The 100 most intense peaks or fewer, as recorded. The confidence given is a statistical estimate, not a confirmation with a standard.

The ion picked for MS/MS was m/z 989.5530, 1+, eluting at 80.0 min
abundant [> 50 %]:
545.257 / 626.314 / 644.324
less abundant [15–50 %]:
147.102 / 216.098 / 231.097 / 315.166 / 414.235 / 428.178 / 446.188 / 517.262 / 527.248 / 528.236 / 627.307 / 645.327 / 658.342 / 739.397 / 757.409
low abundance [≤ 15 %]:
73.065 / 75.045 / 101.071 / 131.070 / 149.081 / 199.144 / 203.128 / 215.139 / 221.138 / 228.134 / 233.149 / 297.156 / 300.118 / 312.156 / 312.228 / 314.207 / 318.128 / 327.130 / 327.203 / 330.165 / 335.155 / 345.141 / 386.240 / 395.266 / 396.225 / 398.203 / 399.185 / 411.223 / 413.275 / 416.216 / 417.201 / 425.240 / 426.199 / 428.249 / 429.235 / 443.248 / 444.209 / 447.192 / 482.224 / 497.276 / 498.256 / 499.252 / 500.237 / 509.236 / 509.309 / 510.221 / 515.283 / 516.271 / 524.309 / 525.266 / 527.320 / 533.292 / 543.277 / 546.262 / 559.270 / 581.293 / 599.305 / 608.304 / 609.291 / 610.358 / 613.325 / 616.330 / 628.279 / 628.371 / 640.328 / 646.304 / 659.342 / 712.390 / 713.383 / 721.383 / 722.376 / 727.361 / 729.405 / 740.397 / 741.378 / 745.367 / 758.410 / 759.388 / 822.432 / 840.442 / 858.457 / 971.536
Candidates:
#1 TESQVVITL: very strong, 99%
PTMs: none | Theoretical neutral mass: 988.5441 Da | Precursor error: +1.7 ppm | Intensity explained: 62% | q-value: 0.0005 | Source protein: Protein SGT1 homolog (SUGT1, Q9Y2Z0) | Taxon: Homo sapiens | Precursor neutral mass: 988.546 Da
Peak identities: imm. Q (101.071) | VV internal (199.144) | y2-H2O (215.139) | SQ internal (216.098) | QV internal (228.134) | b2 (231.097) | y2 (233.149) | SQV-H2O internal (297.156) | VVI internal (312.228) | VIT internal (314.207) | SQV internal (315.166) | b3 (318.128) | ESQ-H2O internal (327.130) | QVV internal (327.203) | ESQ internal (345.141) | VVIT internal (413.275) | SQVV internal (414.235) | b4-H2O (428.178) | ESQV internal (444.209) | b4 (446.188) | b4 isotope (447.192) | a5 (517.262) | b5-H2O (527.248) | b5 (545.257) | b5 isotope (546.262) | a6 (616.330) | b6-H2O (626.314) | b6 (644.324) | b6 isotope (645.327) | b7-H2O (739.397) | b7-H2O isotope (740.397) | b7 (757.409) | b7 isotope (758.410) | b8-H2O (840.442) | b8 (858.457) | prec-H2O (971.536)

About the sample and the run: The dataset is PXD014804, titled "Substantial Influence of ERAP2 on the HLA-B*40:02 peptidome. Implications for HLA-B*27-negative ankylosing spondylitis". In terms of species, the sample is from Homo sapiens. Conditions of this sample: strain: HMy2.C1R transfected with HLA-B*40:02; material: B lymphoblastoid cells; extract: HLA class I-bound peptides (W6/32 immunoaffinity, acid elution). The spectra come from peptides that were not subjected to protease digestion. Precursors were fragmented using HCD; instrument: Q Exactive.